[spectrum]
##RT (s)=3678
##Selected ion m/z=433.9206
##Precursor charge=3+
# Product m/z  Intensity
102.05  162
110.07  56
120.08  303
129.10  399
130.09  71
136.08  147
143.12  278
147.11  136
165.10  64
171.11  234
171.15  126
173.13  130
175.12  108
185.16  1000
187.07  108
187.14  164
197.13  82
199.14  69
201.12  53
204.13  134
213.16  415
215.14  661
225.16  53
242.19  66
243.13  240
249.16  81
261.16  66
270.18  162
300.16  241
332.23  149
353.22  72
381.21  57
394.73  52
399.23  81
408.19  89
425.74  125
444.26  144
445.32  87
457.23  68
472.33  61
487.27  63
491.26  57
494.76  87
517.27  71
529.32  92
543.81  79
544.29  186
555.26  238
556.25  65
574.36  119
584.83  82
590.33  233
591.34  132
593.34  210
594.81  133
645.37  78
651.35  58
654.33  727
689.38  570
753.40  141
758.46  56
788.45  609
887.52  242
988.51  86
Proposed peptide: LEGLVVDELKGK [99%]
Mass error: -3.5 ppm | Matched intensity: 40% | Bonds covered: 10 of 11 | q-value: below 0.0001 | Species: Bacteroides intestinalis | Order taken from the database: L1-E2
Ions assigned:
102.05 Imm-E
129.10 y1-H2O
130.09 y1-NH3
147.11 y1
204.13 y2
215.14 a2
243.13 b2
270.18 int GLV
300.16 b3
332.23 y3
394.73 y7^2
399.23 int EGLV
444.26 y8^2
445.32 y4
457.23 int VDEL
529.32 y10^2
574.36 y5
584.83 y11-H2O^2
689.38 y6
788.45 y7
887.52 y8
Probably co-isolated: LVVFM[+15.9949]NK, charge 2, m/z 433.74; its peaks: b2 213.16, y2 261.16, y3 408.19, y4 555.26, y5 654.33, y6 753.40

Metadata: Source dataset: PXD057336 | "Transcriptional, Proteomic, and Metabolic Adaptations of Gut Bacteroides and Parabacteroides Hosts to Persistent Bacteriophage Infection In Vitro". Proteins were digested with trypsin. Mass spectrometer: Orbitrap Exploris 480. Fragmentation method: HCD.